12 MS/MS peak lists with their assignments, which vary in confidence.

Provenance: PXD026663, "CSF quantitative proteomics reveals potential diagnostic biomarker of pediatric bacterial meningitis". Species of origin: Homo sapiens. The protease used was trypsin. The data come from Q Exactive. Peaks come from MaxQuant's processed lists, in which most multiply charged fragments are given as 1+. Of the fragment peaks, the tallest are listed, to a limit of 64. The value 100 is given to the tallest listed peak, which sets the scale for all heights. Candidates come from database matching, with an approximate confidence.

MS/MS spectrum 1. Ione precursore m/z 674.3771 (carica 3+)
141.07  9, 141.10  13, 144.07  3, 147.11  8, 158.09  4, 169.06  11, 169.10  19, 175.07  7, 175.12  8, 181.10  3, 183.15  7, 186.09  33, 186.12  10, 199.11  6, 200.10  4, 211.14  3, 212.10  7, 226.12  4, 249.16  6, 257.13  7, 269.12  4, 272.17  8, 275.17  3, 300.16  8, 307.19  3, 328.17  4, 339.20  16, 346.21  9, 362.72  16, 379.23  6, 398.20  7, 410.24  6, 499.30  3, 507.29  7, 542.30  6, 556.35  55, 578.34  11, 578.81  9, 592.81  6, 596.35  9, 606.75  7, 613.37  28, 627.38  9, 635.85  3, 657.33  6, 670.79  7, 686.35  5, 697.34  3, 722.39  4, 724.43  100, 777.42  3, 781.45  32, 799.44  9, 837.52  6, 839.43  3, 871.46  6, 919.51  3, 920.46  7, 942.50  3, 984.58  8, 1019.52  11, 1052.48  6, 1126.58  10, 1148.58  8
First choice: ANAGK(+57.02)PKDPTFIPAPIQAK - doubtful, 35%; else ANAGKPK(+57.02)DPTFIPAPIQAK - doubtful, 25%; else ANAGKPKD(+57.02)PTFIPAPIQAK - doubtful, 10%
Measured neutral mass: 2020.109 Da
Explained peaks, assuming the first: 147.11 [y1], 346.21 [y3], 556.35 [y5], 627.38 [y6], 724.43 [y7], 362.72 [y7^2], 837.52 [y8], 984.58 [y9], 186.09 [b2], 257.13 [b3], 839.43 [b8], 592.81 [b11^2], 169.06 [b2-17], 1019.52 [b10-18], 158.09 [a2], 141.10 [internal PA-28], 169.10 [internal PA], 181.10 [internal PT-18], 183.15 [internal IP-28], 199.11 [internal PT], 200.10 [internal QA], 211.14 [internal IP], 339.20 [internal PIQ], 379.23 [internal IPAP], 410.24 [internal APIQ], 507.29 [internal PAPIQ], 686.35 [internal PKDPTF]

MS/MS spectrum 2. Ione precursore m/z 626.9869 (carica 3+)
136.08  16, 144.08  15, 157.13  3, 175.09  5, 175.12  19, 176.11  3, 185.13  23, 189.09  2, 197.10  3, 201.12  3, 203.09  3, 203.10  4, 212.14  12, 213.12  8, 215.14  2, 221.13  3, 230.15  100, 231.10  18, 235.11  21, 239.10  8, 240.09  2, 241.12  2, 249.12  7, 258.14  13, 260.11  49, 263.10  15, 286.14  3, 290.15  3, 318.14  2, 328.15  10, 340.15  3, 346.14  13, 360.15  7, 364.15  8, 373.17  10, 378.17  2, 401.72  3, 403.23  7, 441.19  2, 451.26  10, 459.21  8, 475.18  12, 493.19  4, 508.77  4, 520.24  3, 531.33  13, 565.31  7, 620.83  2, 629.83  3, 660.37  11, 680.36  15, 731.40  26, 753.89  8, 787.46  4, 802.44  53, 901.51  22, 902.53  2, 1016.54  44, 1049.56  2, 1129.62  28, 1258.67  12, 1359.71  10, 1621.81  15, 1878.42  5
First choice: (+57.02)-SLDFTELDVAAEKIDR - tentative, 60%
Measured neutral mass: 1877.939 Da
Explained peaks: 175.12 [y1], 290.15 [y2], 403.23 [y3], 531.33 [y4], 660.37 [y5], 731.40 [y6], 802.44 [y7], 401.72 [y7^2], 901.51 [y8], 451.26 [y8^2], 1016.54 [y9], 508.77 [y9^2], 1129.62 [y10], 565.31 [y10^2], 1258.67 [y11], 629.83 [y11^2], 1359.71 [y12], 680.36 [y12^2], 753.89 [y13^2], 1621.81 [y14], 258.14 [b2], 373.17 [b3], 520.24 [b4], 620.83 [y11-18^2], 230.15 [a2], 203.10 [internal TE-28], 221.13 [internal FT-28], 231.10 [internal TE], 235.11 [internal DF-28], 249.12 [internal FT], 263.10 [internal DF], 286.14 [internal DVA], 346.14 [internal DFT-18], 360.15 [internal FTE-18], 364.15 [internal DFT], 378.17 [internal FTE], 459.21 [internal TELD], 493.19 [internal DFTE]

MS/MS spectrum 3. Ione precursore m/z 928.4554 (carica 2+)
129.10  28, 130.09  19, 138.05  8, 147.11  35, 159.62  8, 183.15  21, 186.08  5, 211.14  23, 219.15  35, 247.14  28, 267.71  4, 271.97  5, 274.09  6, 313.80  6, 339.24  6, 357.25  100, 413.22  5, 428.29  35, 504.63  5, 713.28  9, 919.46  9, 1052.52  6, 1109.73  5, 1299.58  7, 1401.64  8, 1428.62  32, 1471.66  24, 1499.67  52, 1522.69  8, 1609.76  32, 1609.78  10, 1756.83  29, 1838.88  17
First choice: VFSNGADLSGVTEEAPLK + a sodium ion in place of a proton (+21.982 Da) (site open) - tentative, 40%
Measured neutral mass: 1854.896 Da
Explained peaks: 147.11 [y1], 357.25 [y3], 428.29 [y4], 1052.52 [y10], 1609.76 [y16], 1756.83 [y17], 247.14 [b2], 1299.58 [b13], 1428.62 [b14], 1499.67 [b15], 129.10 [y1-18], 130.09 [y1-17], 339.24 [y3-18], 219.15 [a2], 1471.66 [a15], 919.46 [precursor-18^2], 183.15 [internal PL-28], 211.14 [internal PL]

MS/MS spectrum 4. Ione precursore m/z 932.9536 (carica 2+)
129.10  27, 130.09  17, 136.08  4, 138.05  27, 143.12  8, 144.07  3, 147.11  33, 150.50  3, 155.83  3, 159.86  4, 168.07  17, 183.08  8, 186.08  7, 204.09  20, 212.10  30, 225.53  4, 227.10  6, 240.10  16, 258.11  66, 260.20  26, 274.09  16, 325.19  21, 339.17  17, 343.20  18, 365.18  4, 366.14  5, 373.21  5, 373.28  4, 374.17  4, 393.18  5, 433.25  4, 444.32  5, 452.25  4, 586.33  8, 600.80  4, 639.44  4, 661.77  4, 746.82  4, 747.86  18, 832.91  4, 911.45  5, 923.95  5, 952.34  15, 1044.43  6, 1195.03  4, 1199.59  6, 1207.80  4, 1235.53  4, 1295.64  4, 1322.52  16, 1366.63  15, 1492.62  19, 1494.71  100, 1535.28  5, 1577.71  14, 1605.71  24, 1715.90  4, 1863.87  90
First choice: EAGIPEFYDYDVALIK + a sodium ion in place of a proton (+21.982 Da) (site open) - fairly confident, 90%
Measured neutral mass: 1863.893 Da
Explained peaks: 147.11 [y1], 260.20 [y2], 373.28 [y3], 444.32 [y4], 1494.71 [y12], 747.86 [y12^2], 832.91 [y14^2], 258.11 [b3], 1044.43 [b9], 1322.52 [b11], 1492.62 [b13], 1605.71 [b14], 129.10 [y1-18], 130.09 [y1-17], 183.08 [b2-18], 240.10 [b3-18], 1577.71 [a14], 923.95 [precursor-18^2], 136.08 [immonium Y]

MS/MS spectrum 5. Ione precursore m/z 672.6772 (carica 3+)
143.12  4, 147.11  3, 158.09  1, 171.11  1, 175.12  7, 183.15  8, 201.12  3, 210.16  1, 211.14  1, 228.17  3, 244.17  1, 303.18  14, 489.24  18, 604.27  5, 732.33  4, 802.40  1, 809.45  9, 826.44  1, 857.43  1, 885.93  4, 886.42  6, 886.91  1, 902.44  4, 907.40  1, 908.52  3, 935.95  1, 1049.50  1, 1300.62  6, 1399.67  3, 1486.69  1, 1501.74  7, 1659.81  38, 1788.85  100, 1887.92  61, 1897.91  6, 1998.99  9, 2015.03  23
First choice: no confident match
Measured neutral mass: 2015.010 Da

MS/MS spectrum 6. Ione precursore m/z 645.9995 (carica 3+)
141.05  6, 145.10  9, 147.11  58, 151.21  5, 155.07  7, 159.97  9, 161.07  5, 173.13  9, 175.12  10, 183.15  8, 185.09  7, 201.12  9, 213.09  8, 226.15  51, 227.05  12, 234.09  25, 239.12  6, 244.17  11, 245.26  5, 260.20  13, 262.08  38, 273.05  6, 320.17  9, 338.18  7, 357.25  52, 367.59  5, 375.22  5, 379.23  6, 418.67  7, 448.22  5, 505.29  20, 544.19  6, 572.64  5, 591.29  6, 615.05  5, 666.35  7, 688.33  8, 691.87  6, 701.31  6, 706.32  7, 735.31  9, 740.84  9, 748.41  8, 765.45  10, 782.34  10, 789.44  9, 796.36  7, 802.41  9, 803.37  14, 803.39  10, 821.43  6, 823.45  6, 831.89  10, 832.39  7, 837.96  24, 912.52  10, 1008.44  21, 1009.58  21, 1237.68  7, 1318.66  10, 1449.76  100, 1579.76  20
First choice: no confident match
Measured neutral mass: 1934.977 Da

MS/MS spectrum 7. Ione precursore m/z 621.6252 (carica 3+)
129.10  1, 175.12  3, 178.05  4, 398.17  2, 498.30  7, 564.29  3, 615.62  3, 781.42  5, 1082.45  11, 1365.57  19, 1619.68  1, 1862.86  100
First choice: LLRDPADASEAHESSSR with a sodium ion in place of a proton (+21.982 Da) (unlocalised) - tentative, 40%
Measured neutral mass: 1861.854 Da
Explained peaks: 175.12 [y1], 398.17 [y7^2], 1082.45 [y10], 1365.57 [y13], 498.30 [b4], 781.42 [b7], 1619.68 [y15-17], 615.62 [precursor-18^3], 1862.86 [precursor]

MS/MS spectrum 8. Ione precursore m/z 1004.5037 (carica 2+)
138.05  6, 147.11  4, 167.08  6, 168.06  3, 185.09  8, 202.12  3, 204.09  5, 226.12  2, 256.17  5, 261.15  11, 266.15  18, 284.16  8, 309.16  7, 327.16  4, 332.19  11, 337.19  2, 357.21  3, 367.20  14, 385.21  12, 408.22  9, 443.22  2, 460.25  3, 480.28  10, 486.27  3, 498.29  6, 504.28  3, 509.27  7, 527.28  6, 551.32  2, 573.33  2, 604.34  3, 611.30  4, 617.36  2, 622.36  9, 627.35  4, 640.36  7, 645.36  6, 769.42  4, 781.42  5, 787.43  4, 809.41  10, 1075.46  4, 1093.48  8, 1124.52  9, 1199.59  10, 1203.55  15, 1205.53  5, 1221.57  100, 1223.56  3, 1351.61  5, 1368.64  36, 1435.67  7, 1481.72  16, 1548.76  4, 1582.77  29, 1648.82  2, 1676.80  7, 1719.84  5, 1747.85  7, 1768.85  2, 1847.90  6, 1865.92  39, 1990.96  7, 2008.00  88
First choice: AAPSVTLFPPSSEELQANK, carrying a sodium ion in place of a proton (+21.982 Da) at an undetermined site - fairly confident, 90%
Measured neutral mass: 2006.993 Da
Explained peaks: 147.11 [y1], 261.15 [y2], 332.19 [y3], 460.25 [y4], 573.33 [y5], 1124.52 [y10], 1221.57 [y11], 1368.64 [y12], 1481.72 [y13], 1582.77 [y14], 1768.85 [y16], 1865.92 [y17], 327.16 [b4], 527.28 [b6], 640.36 [b7], 787.43 [b8], 1435.67 [b14], 1548.76 [b15], 1676.80 [b16], 1747.85 [b17], 443.22 [y4-17], 1203.55 [y11-18], 1351.61 [y12-17], 1847.90 [y17-18], 309.16 [b4-18], 408.22 [b5-18], 509.27 [b6-18], 622.36 [b7-18], 769.42 [b8-18], 1648.82 [a16], 1719.84 [a17], 2008.00 [precursor], 167.08 [internal PS-18], 185.09 [internal PS], 266.15 [internal PSV-18], 284.16 [internal PSV], 385.21 [internal PSVT], 498.29 [internal PSVTL], 645.36 [internal PSVTLF]

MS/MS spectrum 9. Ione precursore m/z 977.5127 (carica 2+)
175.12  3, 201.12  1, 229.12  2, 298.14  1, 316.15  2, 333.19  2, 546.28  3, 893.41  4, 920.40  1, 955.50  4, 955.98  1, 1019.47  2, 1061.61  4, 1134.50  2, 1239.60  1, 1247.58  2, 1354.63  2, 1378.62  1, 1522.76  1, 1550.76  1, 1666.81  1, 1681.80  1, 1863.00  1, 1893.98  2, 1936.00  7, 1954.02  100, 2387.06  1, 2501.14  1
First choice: SLHTLFGDKLC(+57.02)TVATLR, carrying a sodium ion in place of a proton (+21.982 Da) at an undetermined site - tentative, 40%
Measured neutral mass: 1953.011 Da
Explained peaks: 175.12 [y1], 1061.61 [y9], 201.12 [b2], 893.41 [b8], 1666.81 [b15], 1954.02 [precursor]

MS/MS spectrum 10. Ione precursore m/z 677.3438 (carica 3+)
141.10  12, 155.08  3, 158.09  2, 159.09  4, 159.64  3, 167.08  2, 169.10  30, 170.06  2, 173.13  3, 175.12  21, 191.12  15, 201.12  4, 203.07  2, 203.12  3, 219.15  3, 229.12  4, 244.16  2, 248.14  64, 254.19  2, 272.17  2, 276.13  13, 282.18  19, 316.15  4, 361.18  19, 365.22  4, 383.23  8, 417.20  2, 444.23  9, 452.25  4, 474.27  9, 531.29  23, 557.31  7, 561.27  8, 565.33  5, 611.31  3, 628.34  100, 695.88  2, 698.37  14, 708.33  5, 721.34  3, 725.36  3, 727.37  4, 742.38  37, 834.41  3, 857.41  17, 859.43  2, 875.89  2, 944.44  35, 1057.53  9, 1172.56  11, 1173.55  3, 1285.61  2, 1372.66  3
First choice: (+57.02)-AFPALTSLDLSDNPGLGER - leaning, 70%
Measured neutral mass: 2029.010 Da
Explained peaks: 175.12 [y1], 361.18 [y3], 474.27 [y4], 531.29 [y5], 628.34 [y6], 742.38 [y7], 857.41 [y8], 944.44 [y9], 1057.53 [y10], 1172.56 [y11], 1372.66 [y13], 276.13 [b2], 444.23 [b4], 557.31 [b5], 158.09 [y1-17], 611.31 [y6-17], 725.36 [y7-17], 727.37 [b7-18], 248.14 [a2], 141.10 [internal PA-28], 155.08 [internal PG], 169.10 [internal PA], 173.13 [internal SL-28], 201.12 [internal SL], 203.07 [internal SD], 229.12 [internal LD], 282.18 [internal PAL], 316.15 [internal SLD], 383.23 [internal PALT]

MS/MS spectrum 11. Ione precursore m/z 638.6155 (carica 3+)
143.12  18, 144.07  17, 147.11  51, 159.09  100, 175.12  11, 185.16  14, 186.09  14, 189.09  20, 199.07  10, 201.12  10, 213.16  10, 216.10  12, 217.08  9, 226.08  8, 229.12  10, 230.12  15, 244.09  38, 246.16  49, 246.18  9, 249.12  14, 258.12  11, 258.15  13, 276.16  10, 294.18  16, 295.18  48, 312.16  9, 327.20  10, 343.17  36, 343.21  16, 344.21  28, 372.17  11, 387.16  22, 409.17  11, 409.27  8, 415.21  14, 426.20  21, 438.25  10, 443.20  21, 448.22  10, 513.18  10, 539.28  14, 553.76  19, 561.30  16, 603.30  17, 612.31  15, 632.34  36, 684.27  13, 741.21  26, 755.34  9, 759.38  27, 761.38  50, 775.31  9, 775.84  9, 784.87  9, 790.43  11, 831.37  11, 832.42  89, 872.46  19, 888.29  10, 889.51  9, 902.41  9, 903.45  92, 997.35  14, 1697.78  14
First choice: DTEEEDFHVDQVTTVK and a sodium ion in place of a proton (+21.982 Da), position not fixed by the fragments - fairly confident, 90%
Measured neutral mass: 1912.825 Da
Explained peaks: 147.11 [y1], 246.18 [y2], 790.43 [y7], 889.51 [y8], 784.87 [y13^2], 1697.78 [y14], 217.08 [b2], 741.21 [b6], 888.29 [b7], 513.18 [b8^2], 684.27 [b11^2], 199.07 [b2-18], 775.31 [b13-18^2], 189.09 [a2]

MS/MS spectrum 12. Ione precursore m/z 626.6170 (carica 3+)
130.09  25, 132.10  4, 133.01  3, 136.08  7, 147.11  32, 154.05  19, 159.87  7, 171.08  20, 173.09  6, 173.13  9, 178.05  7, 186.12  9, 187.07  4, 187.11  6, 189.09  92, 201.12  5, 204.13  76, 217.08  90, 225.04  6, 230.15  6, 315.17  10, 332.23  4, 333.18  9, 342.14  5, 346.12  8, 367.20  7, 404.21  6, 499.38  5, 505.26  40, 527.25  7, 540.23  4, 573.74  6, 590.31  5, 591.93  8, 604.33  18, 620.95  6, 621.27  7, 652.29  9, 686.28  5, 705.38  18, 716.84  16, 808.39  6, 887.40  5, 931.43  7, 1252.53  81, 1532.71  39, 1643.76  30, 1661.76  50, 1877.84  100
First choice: SEETKENEGFTVTAEGK with a sodium ion in place of a proton (+21.982 Da) (unlocalised) - fairly confident, 90%
Measured neutral mass: 1876.829 Da
Explained peaks: 147.11 [y1], 204.13 [y2], 333.18 [y3], 404.21 [y4], 505.26 [y5], 604.33 [y6], 705.38 [y7], 652.29 [y12^2], 1532.71 [y14], 1661.76 [y15], 217.08 [b2], 346.12 [b3], 130.09 [y1-17], 186.12 [y2-18], 187.11 [y2-17], 315.17 [y3-18], 1643.76 [y15-18], 887.40 [y16-17^2], 189.09 [a2], 620.95 [precursor-17^3], 1877.84 [precursor], 173.09 [internal TA], 173.13 [internal TV-28], 187.07 [internal EG], 201.12 [internal TV], 230.15 [internal TK]